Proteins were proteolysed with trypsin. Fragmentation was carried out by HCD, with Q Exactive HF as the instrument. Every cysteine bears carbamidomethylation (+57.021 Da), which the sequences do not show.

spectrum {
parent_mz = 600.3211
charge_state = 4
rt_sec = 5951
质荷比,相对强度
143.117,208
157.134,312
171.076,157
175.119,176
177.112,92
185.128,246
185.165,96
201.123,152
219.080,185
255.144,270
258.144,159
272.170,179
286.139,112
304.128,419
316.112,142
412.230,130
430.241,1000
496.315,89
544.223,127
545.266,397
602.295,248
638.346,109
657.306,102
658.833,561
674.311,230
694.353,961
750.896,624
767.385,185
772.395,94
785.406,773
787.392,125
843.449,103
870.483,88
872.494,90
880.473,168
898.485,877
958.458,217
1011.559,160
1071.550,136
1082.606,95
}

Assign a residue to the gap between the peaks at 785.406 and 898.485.
They sit 113.079 apart, and that matches leucine or isoleucine (L/I) (residue mass 113.084).

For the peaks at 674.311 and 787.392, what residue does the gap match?
Observed 113.081, residue mass 113.084, matched to leucine or isoleucine (L/I).

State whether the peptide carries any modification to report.
Negative.

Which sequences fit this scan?
LKDLEEGILALMRELEDGTPR
Confidence: secure
Also possible: none

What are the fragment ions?
157.134 is int. LA-CO; 175.119 is y1; 185.128 is int. LA; 255.144 is y2-NH3; 272.170 is y2; 316.112 is int. EEG; 412.230 is y4-H2O; 430.241 is y4; 545.266 is y5; 602.295 is y10++; 658.833 is y11++; 674.311 is y6; 694.353 is y12++; 750.896 is y13++; 767.385 is b7-H2O; 785.406 is b7; 787.392 is y7; 880.473 is b8-H2O; 898.485 is b8; 1011.559 is b9; 1082.606 is b10

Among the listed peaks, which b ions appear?
b7, b8, b9 and b10.

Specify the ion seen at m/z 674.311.
m/z 674.311 is assigned as y6, that is, the last 6 residues (EDGTPR), charge 1+.